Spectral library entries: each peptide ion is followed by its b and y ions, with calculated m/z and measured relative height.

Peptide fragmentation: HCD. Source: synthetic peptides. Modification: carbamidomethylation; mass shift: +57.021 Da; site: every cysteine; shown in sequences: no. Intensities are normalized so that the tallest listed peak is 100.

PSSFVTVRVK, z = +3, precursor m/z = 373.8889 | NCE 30
147.113 7 y1
185.092 11 b2
246.181 2 y2
251.179 2 y4^2
272.124 13 b3
301.703 7 y5^2
351.237 5 y6^2
402.282 15 y3
419.193 21 b4
424.771 4 y7^2
437.743 2 b8^2
468.287 5 y8^2
487.277 1 b9^2
501.351 34 y4
511.803 6 y9^2
518.261 3 b5
602.398 100 y5
701.467 38 y6
848.535 10 y7

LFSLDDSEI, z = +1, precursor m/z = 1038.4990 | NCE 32
261.160 100 b2
348.192 89 b3
576.303 15 b5
578.230 23 y5

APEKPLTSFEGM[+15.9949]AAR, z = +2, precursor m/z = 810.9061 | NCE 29
169.097 21 b2
175.119 4 y1
246.156 1 y2
298.140 34 b3
317.193 1 y3
426.235 30 b4
521.250 6 y5
523.287 2 b5
598.292 6 y11^2
636.372 4 b6
650.293 2 y6
662.340 23 y12^2
726.861 3 y13^2
737.419 3 b7
775.388 13 y14^2
797.361 5 y7
824.451 2 b8
884.393 10 y8
971.520 1 b9
985.441 12 y9
1098.525 5 y10
1100.562 1 b10
1195.578 100 y11
1323.673 4 y12
1446.693 1 b14
1452.715 4 y13

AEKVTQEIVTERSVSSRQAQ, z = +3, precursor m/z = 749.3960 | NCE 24
147.076 5 y1
201.087 7 b2
218.114 1 y2
329.182 11 b3
428.250 28 b4
509.773 6 y9^2
529.298 5 b5
574.294 1 y10^2
624.818 7 y11^2
657.357 3 b6
674.352 7 y12^2
676.337 2 y6
730.894 12 y13^2
785.925 2 b14^2
786.399 4 b7
795.416 15 y14^2
859.445 19 y15^2
862.438 1 y8
909.969 100 y16^2
951.008 2 b17^2
959.503 61 y17^2
998.552 2 b9
1015.037 1 b18^2
1023.551 14 y18^2
1050.556 2 b19^2